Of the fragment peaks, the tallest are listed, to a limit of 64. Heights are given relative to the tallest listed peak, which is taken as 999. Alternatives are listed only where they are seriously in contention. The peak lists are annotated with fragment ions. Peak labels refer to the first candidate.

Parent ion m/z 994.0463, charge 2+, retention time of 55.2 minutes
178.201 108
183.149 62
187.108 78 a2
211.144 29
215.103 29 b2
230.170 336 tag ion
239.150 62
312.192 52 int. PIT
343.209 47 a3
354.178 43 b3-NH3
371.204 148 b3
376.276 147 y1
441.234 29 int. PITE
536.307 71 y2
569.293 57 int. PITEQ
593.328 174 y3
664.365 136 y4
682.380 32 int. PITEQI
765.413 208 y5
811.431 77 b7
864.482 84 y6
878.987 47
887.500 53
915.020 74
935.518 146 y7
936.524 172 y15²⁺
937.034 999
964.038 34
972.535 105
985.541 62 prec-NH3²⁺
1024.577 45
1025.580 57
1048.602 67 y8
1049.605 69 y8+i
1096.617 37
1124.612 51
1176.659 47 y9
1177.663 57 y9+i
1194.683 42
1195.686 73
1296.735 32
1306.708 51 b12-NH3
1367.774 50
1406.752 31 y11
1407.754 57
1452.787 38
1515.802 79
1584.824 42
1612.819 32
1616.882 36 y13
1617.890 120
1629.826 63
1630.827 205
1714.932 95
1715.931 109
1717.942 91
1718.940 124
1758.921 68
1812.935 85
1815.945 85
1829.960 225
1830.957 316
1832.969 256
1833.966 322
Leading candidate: DVRPITEQIAVTAGC(+57.02)K(+229.16), 99%
Modified residues: carbamidomethylation on C15 and a TMT 6/10/11-plex tag on K16
Molecular formula: C82[13C]4H148N23[15N]O27S
Mass error: +0.5 ppm
Explained intensity: 36%
Protein: Carboxylesterase 1F (Ces1f, Q91WU0)
Protein's organism: Mus musculus
Neutral mass: 1986.078 Da
Order taken from the database: P4-I5, T6-E7

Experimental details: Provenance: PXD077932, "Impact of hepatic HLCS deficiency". The sample derives from Mus musculus. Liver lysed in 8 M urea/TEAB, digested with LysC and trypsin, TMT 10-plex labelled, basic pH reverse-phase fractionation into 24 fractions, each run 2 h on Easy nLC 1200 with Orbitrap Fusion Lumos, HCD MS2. Sample details: run type: fraction series; material: liver; genotype: Hlcs floxed; time: 24 h fasted; tmt mix: eGFP-injected control and iCre-injected Hlcs liver knockout; fraction: 14. The proteins underwent trypsin digestion. Note that the data were acquired on Orbitrap Fusion Lumos with HCD fragmentation.